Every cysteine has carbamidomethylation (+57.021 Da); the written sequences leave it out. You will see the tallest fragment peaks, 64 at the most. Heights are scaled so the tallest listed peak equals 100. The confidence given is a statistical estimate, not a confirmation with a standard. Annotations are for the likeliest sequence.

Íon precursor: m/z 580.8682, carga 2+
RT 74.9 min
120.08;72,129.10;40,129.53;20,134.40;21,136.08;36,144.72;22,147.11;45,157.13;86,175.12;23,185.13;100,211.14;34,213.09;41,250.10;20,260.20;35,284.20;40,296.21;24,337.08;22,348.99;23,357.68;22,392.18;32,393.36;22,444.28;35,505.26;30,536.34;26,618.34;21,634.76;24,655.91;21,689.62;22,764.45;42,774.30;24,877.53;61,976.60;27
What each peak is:
  129.10 y(1)-H2O
  136.08 Imm-Y
  147.11 y(1)
  157.13 a(2)
  185.13 b(2)
  260.20 y(2)
  284.20 b(3)
  392.18 LDY internal
  505.26 LLDY internal
  536.34 y(4)
  764.45 y(6)
  877.53 y(7)
  976.60 y(8)
Best hit: ALVLLDYIIK (confident, 99%)
PTMs: none | Error: +0.2 ppm | Source protein: Epsin-2-like (LOC116299297, A0A6P8ICZ3) | Protein positions: 74-83 | Observed mass: 1159.722 Da | Residues the ladder does not order: A1-L2, L5-D6, Y7-I8

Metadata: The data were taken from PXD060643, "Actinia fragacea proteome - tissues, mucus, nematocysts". Material from Actinia fragacea was analysed. Experimental condition: extract: SDT buffer protein extract, trypsin digest. Digestion enzyme: trypsin. Instrument: Q Exactive HF.